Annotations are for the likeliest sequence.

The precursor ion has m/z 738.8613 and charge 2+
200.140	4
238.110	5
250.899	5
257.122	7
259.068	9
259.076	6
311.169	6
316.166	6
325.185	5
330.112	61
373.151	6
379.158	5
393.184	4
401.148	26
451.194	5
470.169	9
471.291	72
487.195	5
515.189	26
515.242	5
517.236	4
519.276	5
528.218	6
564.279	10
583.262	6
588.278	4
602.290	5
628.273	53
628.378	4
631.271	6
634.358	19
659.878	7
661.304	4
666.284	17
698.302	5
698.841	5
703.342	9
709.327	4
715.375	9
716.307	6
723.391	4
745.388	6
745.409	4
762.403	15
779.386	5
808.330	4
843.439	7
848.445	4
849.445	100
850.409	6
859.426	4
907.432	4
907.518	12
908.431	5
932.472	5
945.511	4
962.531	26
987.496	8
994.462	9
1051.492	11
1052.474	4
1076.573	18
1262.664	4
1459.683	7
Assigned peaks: 257.122 = internal AAN; 259.076 = b2; 325.185 = internal PNL; 330.112 = b3; 373.151 = a4; 379.158 = internal SQY; 401.148 = b4; 451.194 = b5-CH4SO; 471.291 = y4; 487.195 = a5; 515.189 = b5; 564.279 = b6-CH4SO; 628.273 = b6; 634.358 = y5; 745.388 = y6-NH3; 762.403 = y6; 849.445 = y7; 945.511 = y8-NH3; 962.531 = y8; 1076.573 = y9
Candidate sequences:
1) (pyro)-QM(ox)AANISQYPNLK (0.99)
PTMs: cyclisation to pyroglutamate on the N-terminus and oxidation on M2 | Molecular formula: C64H101N17O21S | Monoisotopic mass: 1475.7079 Da | Bond coverage: 8 of 12 | Protein's organism: Schizosaccharomyces pombe

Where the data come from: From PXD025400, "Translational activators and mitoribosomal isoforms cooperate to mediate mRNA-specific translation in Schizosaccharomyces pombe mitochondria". Taxonomy: Schizosaccharomyces pombe 927. Conditions of this sample: material: mitochondria; extract: anti-cMyc immunoprecipitate. Proteolytic enzyme: trypsin. Data were collected on timsTOF Pro.